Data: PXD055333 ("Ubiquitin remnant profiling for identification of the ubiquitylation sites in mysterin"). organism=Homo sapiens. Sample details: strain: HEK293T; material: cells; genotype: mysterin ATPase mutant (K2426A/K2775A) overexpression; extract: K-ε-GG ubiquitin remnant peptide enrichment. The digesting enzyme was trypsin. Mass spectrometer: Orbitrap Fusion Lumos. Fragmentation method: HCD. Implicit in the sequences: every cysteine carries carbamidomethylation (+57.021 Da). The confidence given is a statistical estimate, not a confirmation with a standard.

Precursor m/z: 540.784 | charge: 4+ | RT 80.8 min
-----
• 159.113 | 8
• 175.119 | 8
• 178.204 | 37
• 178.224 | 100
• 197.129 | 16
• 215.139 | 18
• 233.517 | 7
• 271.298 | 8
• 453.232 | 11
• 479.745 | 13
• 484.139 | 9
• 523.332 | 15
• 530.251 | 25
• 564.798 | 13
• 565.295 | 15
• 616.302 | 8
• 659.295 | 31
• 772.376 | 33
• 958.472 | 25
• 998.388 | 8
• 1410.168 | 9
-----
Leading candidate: ELLDYK(gg)GVGISVLEMSHR (0.90)
Monoisotopic mass: 2159.1045 Da; Explained intensity: 48%; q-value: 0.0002; Neutral mass: 2159.107 Da
Ions assigned:
175.12 y1
530.25 y4
659.30 y5
772.38 y6
958.47 y8
479.75 y8^2
564.80 y10^2
453.23 b4-18
616.30 b5-18
215.14 a2
565.30 y10^2 13C